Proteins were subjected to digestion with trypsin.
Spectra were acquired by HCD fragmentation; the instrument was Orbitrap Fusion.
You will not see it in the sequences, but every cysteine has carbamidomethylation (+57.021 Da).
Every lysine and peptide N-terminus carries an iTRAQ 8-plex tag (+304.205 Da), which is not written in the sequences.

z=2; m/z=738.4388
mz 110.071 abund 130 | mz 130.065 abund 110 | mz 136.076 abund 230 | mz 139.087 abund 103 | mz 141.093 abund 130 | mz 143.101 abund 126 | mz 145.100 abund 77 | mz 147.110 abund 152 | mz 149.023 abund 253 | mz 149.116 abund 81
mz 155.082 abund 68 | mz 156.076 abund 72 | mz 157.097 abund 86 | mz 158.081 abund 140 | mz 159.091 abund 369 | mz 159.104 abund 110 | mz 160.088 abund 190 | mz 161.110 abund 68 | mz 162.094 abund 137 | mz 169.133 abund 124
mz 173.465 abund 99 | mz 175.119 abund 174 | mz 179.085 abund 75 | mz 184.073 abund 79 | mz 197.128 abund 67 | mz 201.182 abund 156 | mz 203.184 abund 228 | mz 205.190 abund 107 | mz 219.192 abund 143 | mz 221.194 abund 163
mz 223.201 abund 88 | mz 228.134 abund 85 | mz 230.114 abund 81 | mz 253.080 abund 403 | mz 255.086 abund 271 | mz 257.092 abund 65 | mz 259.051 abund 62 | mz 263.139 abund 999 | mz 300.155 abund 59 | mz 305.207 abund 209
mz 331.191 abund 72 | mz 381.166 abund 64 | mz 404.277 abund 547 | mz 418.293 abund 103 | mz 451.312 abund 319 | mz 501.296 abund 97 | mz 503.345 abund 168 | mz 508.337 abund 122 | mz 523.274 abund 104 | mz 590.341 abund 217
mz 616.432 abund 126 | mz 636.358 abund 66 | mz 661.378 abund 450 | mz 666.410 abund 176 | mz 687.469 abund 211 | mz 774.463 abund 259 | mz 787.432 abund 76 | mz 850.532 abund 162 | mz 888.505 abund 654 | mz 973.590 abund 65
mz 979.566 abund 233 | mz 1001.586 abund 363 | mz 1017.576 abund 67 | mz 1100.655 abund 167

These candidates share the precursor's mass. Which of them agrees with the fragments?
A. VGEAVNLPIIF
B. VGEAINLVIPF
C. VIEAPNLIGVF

Select B (VGEAINLVIPF).

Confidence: confident, 99%
Fragment annotation: 263.139 = y(2), 404.277 = b(1), 590.341 = b(3), 661.378 = b(4), 774.463 = b(5), 888.505 = b(6), 973.590 = a(7), 1001.586 = b(7), 1100.655 = b(8)